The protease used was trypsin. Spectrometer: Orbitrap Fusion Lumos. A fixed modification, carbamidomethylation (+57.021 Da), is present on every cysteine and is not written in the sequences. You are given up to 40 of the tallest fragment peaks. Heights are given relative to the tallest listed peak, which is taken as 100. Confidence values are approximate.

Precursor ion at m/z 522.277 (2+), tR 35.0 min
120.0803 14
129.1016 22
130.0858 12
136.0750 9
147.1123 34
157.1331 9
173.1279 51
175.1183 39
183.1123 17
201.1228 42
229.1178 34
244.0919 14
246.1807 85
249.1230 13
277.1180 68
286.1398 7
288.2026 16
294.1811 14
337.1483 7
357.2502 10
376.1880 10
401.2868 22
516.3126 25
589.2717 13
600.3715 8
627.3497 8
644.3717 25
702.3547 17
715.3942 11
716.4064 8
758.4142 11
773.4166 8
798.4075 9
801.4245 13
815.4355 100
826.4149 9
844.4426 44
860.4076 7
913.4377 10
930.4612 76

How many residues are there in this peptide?
Residue count: 9.

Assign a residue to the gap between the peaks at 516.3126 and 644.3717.
The spacing comes out at 128.0591. That corresponds to glutamine (Q), residue mass 128.0586.

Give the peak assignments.
175.1183 is y(1) +R, 288.2026 is y(2) +I, 401.2868 is y(3) +L, 516.3126 is y(4) +D, 644.3717 is y(5) +Q, 758.4142 is y(6) +N, 815.4355 is y(7) +G, 930.4612 is y(8) +D, 229.1178 is b(2) +LD, 286.1398 is b(3) +G, 627.3497 is y(5)-NH3, 798.4075 is y(7)-NH3, 913.4377 is y(8)-NH3, 201.1228 is a(2), 244.0919 is int QD

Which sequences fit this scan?
LDGNQDLIR (confidence 0.99)

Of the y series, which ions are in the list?
y1, y2, y3, y4, y5, y6, y7 and y8.